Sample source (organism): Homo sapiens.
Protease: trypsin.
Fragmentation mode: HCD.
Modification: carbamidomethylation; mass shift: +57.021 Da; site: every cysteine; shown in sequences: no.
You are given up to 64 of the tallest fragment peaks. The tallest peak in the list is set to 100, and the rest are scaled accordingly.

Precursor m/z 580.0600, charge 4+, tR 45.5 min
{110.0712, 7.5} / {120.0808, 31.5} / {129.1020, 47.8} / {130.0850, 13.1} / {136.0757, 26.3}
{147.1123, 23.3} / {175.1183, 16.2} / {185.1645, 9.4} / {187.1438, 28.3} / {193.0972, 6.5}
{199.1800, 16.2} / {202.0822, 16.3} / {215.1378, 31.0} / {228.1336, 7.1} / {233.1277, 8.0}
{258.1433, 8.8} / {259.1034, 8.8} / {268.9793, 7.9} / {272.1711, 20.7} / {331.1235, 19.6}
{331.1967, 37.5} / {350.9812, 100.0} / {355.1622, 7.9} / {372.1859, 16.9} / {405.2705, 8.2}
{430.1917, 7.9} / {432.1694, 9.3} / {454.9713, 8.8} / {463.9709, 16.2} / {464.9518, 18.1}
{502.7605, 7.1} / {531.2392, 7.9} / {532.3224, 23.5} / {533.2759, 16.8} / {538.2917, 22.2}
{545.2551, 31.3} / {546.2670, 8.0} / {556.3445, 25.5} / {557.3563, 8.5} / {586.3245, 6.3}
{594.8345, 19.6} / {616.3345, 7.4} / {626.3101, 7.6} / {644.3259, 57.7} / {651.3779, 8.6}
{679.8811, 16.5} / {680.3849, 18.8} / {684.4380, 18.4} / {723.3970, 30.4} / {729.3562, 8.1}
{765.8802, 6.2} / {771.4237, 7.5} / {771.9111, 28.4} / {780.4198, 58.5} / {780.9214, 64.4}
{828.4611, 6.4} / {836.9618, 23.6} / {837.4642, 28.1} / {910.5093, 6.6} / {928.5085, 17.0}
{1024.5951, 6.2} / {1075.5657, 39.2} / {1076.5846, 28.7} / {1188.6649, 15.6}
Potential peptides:
#1 ITSDQVIN[Deamidated]SGLIFEDKPKPSK: very likely, 95%
#2 ITSDQVINSGLIFEDKPKPSK at M+1: long shot, 5%
The extra dalton could be deamidation or an isotope peak.
Modified residues: deamidation on N8; Elemental formula: C103H169N25O35; Mass error: -4.5 ppm; Share of listed intensity explained: 58%; Organism: Homo sapiens
Assignments, taking the likeliest candidate: 780.92: y14++, 644.33: b6+, 129.10: y1-H2O+, 1075.57: y9+, 331.20: y3+, 120.08: imm. F, 545.26: b5+, 215.14: b2+, 723.40: y13++, 771.91: y14-H2O++, 187.14: a2+, 837.46: y15++, 556.34: y5+, 147.11: y1+, 538.29: y9++, 331.12: internal SDQ, 594.83: y10++, 680.38: y12++ iso1, 684.44: y6+, 928.51: y8+, 679.88: y12++, 1188.66: y10+, 130.09: y1-NH3+, 432.17: internal TSDQ, 258.14: internal SGL, 651.38: y11++, 430.19: internal SDQV, 626.31: b6-H2O+, 228.13: internal QV, 910.51: y8-H2O+, 828.46: y15-H2O++, 586.32: y10-NH3++